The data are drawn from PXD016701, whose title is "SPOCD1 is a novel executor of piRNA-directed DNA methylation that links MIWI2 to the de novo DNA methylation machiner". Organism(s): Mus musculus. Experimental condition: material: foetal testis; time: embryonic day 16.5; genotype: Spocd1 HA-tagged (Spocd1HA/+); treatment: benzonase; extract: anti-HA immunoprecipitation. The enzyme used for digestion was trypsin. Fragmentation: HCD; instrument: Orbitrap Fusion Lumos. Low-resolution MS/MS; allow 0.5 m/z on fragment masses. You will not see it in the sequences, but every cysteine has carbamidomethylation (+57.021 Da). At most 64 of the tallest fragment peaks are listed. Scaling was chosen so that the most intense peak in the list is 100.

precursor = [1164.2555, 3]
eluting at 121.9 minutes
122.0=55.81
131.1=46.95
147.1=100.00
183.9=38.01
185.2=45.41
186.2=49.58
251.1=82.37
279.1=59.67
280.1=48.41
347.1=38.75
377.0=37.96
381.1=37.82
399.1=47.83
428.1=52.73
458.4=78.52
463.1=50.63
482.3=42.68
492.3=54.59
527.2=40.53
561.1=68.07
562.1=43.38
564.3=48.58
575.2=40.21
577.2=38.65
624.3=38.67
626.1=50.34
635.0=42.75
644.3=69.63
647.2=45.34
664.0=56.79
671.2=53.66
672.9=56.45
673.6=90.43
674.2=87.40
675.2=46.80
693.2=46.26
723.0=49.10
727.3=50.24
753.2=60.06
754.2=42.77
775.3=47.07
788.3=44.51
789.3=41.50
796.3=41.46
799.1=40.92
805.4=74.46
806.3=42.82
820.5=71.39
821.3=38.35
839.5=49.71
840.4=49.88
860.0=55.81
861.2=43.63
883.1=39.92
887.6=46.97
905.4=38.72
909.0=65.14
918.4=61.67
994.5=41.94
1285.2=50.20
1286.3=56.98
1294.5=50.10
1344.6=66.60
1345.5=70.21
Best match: DYVNSLLVQGGVGSLPGTSDSVPTLDVENICKR picked at isotope +1
How sure: 45%
Also possible: DYVN[+0.9840]SLLVQGGVGSLPGTSDSVPTLDVENICKR, 5%; another sequence or form, 50%
Observed mass: 3489.745 Da (M+1 peak)
Peak assignments, taking the likeliest candidate: 463.1: y3; 918.4: y7; 1344.6: y11; 994.5: y18++; 279.1: b2; 805.4: b7; 674.2: b6-H2O; 251.1: a2; 675.2: b6-H2O isotope; 806.3: b7 isotope; 1345.5: y11 isotope